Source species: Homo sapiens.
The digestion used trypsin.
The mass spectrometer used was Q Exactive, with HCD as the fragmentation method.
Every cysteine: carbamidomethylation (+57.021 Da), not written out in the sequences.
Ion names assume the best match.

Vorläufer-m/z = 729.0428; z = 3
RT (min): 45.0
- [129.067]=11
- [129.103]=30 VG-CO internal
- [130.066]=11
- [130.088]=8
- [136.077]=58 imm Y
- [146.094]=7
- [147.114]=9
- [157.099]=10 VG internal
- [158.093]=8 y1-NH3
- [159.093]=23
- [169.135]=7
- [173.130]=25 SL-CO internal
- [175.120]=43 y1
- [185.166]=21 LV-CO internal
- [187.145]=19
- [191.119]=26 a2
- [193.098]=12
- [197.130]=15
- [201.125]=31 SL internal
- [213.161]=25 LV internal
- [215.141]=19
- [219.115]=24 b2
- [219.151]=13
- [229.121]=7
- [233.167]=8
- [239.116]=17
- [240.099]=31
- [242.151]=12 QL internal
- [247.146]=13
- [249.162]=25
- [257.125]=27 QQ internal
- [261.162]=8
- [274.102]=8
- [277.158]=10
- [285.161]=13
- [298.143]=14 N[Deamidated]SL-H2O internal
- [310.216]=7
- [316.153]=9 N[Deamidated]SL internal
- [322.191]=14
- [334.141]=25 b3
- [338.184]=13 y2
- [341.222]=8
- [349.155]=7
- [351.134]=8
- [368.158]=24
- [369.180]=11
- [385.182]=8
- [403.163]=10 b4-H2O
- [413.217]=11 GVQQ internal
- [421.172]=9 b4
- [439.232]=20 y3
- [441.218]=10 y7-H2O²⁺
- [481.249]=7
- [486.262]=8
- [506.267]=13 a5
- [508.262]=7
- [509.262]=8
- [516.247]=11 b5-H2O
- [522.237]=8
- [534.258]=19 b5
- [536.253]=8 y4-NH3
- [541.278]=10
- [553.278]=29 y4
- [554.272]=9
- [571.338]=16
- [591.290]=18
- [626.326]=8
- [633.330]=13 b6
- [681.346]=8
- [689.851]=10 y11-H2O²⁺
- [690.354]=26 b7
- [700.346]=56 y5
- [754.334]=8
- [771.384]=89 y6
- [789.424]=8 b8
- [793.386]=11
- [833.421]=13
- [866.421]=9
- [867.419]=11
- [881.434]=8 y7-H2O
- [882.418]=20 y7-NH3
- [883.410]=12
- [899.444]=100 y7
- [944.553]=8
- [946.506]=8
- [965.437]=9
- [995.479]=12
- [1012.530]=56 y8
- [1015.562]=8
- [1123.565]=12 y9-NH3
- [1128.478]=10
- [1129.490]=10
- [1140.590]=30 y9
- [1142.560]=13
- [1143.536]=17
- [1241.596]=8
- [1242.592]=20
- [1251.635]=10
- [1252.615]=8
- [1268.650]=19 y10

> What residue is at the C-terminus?
Residue: arginine (R).

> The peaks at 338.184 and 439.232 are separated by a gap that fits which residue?
Difference 101.048, in line with threonine (T) (residue mass 101.048).

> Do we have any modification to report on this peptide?
Yes; deamidation on N3.

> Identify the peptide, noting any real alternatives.
FAN[Deamidated]SLVGVQQQLQAFNTYR - very high

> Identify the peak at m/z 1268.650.
That peak, m/z 1268.650, is y10: the last 10 residues (QQLQAFNTYR), charge 1+.

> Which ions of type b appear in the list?
b2, b3, b4, b5, b6, b7 and b8.

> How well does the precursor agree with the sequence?
Theoretical m/z 729.0394; mass error +4.7 ppm.

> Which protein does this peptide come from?
Spectrin beta chain, non-erythrocytic 1 (SPTBN1, Q01082), residues 330 to 348.